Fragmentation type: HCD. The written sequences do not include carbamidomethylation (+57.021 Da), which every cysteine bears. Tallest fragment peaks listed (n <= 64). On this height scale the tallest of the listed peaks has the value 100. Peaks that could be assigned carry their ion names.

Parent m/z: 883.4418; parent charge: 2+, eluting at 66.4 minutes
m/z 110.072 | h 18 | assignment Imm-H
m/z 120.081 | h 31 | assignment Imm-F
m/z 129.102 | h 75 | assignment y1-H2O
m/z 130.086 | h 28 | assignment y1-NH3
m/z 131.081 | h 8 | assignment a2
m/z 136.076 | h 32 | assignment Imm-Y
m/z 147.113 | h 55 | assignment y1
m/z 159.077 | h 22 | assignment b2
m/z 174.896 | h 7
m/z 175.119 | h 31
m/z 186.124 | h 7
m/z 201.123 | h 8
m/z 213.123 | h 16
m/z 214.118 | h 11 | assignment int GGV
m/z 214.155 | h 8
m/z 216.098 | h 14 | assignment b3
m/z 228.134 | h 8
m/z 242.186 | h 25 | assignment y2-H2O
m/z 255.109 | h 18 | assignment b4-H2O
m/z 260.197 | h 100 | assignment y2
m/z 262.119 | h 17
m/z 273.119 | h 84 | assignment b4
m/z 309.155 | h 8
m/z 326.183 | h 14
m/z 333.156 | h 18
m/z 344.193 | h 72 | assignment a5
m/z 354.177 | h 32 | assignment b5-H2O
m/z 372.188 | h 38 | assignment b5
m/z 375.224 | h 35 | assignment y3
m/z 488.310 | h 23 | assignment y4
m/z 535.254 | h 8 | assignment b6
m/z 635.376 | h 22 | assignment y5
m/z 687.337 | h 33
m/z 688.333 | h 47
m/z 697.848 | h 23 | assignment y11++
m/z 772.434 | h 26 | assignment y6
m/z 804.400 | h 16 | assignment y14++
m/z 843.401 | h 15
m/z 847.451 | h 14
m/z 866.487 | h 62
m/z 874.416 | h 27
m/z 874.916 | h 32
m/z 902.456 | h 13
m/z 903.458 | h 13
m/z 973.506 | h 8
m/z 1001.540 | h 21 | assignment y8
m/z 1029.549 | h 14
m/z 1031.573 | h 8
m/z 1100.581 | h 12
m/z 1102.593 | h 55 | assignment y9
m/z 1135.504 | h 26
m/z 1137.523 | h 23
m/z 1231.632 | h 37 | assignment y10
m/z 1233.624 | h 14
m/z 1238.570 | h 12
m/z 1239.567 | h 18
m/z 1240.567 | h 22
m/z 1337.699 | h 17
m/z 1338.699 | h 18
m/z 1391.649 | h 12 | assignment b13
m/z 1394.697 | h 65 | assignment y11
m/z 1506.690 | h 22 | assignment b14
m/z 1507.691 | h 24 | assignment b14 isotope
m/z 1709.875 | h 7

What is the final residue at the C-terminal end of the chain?
K = lysine.

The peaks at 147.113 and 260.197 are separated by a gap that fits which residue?
The gap is 113.084, which matches leucine or isoleucine (L/I), residue mass 113.084.

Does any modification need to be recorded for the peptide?
Negative.

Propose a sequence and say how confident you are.
SAGGVYETTQHFIDIK - 99%

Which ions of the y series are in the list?
y1, y2, y3, y4, y5, y6, y8, y9, y10, y11 and y14.